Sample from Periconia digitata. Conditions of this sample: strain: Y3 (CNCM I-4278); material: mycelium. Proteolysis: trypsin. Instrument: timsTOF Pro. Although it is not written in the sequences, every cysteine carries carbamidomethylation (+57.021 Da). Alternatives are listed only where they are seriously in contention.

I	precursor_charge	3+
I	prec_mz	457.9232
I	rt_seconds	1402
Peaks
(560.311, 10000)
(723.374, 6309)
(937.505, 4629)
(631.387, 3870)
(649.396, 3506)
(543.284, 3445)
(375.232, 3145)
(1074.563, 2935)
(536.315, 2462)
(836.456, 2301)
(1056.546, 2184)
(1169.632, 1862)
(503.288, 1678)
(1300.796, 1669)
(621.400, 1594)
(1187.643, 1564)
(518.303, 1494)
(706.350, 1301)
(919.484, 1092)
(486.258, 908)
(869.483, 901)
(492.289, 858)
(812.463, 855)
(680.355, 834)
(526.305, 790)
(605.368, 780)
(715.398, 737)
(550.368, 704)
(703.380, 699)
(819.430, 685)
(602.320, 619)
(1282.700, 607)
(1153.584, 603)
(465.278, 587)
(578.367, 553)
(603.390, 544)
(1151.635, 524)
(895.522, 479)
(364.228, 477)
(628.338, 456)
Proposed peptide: ALLHTLYGQSLR
ID confidence: 0.99
Bond coverage: 8 of 11 | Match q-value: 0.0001 | Observed mass: 1370.748 Da | Cleavage: one end was not made by the enzyme | Residues the ladder does not order: A1-L2, S10-R12
Peak labels:
  375.232 y3
  503.288 y4
  560.311 y5
  723.374 y6
  836.456 y7
  937.505 y8
  1074.563 y9
  1187.643 y10
  536.315 b5
  649.396 b6
  812.463 b7
  869.483 b8
  486.258 y4-NH3
  543.284 y5-NH3
  706.350 y6-NH3
  819.430 y7-NH3
  919.484 y8-H2O
  1056.546 y9-H2O
  1169.632 y10-H2O
  518.303 b5-H2O
  631.387 b6-H2O
  621.400 a6
  465.278 internal-LLHT